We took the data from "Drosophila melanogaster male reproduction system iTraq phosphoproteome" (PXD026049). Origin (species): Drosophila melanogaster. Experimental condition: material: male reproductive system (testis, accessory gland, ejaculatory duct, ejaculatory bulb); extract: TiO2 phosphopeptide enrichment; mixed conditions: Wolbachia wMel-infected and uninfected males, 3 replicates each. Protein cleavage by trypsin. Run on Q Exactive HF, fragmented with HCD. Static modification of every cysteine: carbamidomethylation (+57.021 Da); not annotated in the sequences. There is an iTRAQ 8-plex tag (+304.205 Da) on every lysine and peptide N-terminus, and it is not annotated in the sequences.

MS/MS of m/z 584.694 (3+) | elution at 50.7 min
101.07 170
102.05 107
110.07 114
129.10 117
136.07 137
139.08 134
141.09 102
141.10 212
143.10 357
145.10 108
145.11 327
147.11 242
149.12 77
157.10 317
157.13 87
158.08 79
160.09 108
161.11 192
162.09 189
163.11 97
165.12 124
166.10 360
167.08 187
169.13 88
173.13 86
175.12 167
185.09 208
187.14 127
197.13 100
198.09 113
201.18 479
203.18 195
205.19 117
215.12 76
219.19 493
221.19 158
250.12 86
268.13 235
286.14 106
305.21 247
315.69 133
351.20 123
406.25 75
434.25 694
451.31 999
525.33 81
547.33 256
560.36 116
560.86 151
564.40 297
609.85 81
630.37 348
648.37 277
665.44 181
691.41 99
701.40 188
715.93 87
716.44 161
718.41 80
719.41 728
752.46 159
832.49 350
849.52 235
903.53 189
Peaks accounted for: {"451.31": "y1", "564.40": "y2", "665.44": "y3", "752.46": "y4", "849.52": "y5", "434.25": "b1", "547.33": "b2", "648.37": "b3", "719.41": "b4", "832.49": "b5", "903.53": "b6", "630.37": "b3-H2O", "701.40": "b4-H2O", "406.25": "a1", "268.13": "internal PST-H2O", "286.14": "internal PST", "102.05": "imm. E", "305.21": "cleaved tag"}
Leading candidate: EITALAPSTIK
Assignment confidence: secure, 99%
PTMs: only the fixed ones
Elemental formula: C65[13C]14H138N18[15N]2O23
Matched intensity: 43%
Bond coverage: 10 of 10
Observed mass: 1751.060 Da
Order not shown by the fragments: none